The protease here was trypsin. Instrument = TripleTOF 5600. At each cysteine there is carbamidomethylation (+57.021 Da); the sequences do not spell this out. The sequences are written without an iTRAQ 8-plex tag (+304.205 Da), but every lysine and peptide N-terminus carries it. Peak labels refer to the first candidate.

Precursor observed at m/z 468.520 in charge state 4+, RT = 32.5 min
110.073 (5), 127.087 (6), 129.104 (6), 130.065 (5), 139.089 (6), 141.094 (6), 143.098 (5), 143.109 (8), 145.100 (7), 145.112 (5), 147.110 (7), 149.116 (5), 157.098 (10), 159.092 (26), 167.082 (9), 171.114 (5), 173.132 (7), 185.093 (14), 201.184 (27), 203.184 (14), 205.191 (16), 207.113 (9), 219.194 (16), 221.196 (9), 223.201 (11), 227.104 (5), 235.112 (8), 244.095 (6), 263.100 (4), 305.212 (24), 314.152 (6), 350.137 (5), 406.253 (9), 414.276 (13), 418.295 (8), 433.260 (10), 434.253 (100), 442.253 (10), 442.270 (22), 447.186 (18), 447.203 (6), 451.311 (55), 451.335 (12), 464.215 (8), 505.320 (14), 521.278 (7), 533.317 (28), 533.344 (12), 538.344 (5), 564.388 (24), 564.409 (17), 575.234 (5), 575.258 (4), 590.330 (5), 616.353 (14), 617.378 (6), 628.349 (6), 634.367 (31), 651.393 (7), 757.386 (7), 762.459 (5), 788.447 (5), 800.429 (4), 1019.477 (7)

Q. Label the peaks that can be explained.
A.
- y1, 451.311
- y2, 564.409
- b1, 434.253
- b2, 533.317
- b3, 634.367
- b3-H2O, 616.353
- b5-H2O, 800.429
- a1, 406.253
- a2, 505.320
- PSFD internal, 447.186
- tag ion, 305.212

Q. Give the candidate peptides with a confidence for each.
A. EVTPSFDQVIK 99%

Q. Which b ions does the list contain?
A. b1, b2 and b3.